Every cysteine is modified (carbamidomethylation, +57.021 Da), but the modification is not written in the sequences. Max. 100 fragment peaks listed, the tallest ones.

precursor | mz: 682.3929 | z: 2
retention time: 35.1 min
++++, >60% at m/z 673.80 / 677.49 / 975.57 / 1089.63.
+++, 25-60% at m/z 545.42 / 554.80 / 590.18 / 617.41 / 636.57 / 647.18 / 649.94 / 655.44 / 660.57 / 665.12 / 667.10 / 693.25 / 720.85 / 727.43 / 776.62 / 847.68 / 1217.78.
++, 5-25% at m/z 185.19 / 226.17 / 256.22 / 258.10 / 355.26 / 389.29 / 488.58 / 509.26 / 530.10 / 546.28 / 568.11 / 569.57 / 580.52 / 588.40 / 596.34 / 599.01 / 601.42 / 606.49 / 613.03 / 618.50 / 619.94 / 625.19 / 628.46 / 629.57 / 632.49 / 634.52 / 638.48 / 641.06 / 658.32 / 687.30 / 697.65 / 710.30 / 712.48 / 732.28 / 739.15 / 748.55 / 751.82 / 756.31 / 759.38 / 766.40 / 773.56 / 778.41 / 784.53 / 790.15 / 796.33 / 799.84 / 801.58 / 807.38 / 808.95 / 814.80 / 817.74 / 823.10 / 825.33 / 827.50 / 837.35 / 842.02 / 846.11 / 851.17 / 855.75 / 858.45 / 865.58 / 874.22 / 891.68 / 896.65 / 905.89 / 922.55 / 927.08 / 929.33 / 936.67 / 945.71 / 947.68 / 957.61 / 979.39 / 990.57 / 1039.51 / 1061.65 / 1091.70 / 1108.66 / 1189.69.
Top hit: IAAPRAPVAQNQK
Match confidence: very high
Modifications: none
Chemical formula: C59H102N20O17
Precursor error: -1.4 ppm
Matched intensity: 31%
Cleavages seen: 10 of 12
From protein: Microtubule-associated protein (LOC110082048, A0ABM5GRP7)
Neutral mass: 1362.771 Da
Labelled peaks: {"b2": 185.19, "b3": 256.22, "y3": 389.29, "b5": 509.26, "b11(2+)": 545.42, "y10(2+)": 554.80, "b6": 580.52, "y5": 588.40, "parent-H2O(2+)": 673.80, "b7": 677.49, "y6": 687.30, "b8": 776.62, "y7": 784.53, "b9": 847.68, "y8": 855.75, "b10-H2O": 957.61, "b10": 975.57, "b11": 1089.63, "y10": 1108.66, "b12": 1217.78}

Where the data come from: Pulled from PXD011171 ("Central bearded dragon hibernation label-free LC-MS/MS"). This one is from Pogona vitticeps. Proteolytic enzyme: trypsin. The mass spectrometer used for acquisition was Orbitrap Fusion Lumos. Low-resolution MS/MS; allow 0.5 m/z on fragment masses.